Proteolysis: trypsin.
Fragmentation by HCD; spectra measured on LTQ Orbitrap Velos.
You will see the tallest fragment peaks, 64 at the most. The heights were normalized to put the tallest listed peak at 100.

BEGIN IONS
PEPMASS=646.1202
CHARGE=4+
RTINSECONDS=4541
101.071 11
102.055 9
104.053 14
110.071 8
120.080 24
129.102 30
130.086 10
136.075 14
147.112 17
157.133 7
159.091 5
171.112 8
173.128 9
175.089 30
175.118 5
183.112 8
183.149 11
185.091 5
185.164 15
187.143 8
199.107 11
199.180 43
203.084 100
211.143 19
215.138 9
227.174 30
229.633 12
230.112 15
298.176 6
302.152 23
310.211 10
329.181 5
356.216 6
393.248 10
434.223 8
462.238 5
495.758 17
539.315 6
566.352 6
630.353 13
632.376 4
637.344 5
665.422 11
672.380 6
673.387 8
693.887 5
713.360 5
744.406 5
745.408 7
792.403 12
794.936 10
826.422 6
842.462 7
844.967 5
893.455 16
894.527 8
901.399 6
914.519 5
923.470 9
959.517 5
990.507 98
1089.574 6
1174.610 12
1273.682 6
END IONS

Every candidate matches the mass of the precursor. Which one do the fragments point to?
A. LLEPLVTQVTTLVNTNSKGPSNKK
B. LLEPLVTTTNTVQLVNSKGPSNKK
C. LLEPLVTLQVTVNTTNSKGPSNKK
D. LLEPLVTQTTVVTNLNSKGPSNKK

A: LLEPLVTQVTTLVNTNSKGPSNKK. A count of matched b and y ions gives 14 for A, 7 for B, 7 for C and 9 for D.

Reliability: confident
Annotated peaks: 147.11 y(1)+; 630.35 y(6)+; 959.52 y(9)+; 1174.61 y(11)+; 1273.68 y(12)+; 637.34 y(12)++; 693.89 y(13)++; 744.41 y(14)++; 794.94 y(15)++; 227.17 b(2)+; 356.22 b(3)+; 566.35 b(5)+; 665.42 b(6)+; 894.53 b(8)+; 129.10 y(1)-H2O+; 130.09 y(1)-NH3+; 199.18 a(2)+; 310.21 int. PLV; 329.18 int. VTQ; 539.32 int. PLVTQ; 101.07 imm. Q; 102.06 imm. E